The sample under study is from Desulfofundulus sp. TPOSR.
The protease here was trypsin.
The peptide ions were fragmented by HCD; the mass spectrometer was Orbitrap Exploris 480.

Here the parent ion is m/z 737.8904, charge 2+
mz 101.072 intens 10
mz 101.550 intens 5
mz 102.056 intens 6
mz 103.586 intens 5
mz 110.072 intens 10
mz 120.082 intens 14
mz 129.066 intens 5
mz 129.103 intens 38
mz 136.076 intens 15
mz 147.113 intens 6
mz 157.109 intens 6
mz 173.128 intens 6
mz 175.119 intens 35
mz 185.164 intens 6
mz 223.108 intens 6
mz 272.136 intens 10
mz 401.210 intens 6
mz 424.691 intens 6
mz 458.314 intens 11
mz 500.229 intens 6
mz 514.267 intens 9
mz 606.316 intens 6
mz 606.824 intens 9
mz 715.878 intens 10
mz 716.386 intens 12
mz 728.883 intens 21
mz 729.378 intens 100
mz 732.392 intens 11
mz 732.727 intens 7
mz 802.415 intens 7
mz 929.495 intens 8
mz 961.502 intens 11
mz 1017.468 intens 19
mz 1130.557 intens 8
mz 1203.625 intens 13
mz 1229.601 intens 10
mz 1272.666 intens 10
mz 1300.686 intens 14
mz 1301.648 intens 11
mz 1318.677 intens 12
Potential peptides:
1. RDLETWSELVAR, 99%
Chemical formula: C64H103N19O21; Precursor mass error: +5.9 ppm; Matched intensity: 56%; Cleavages seen: 7 of 11; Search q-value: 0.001
Ions assigned:
729.38 precursor-NH3^2
175.12 y1
728.88 precursor-H2O^2
1017.47 b8
1203.63 y10
1318.68 y11
458.31 y4
961.50 y8
1301.65 y11-NH3
272.14 b2
1229.60 b10
514.27 b4
1130.56 b9
500.23 b8-H2O^2
102.06 immonium E
157.11 y1-H2O
606.32 b10-H2O^2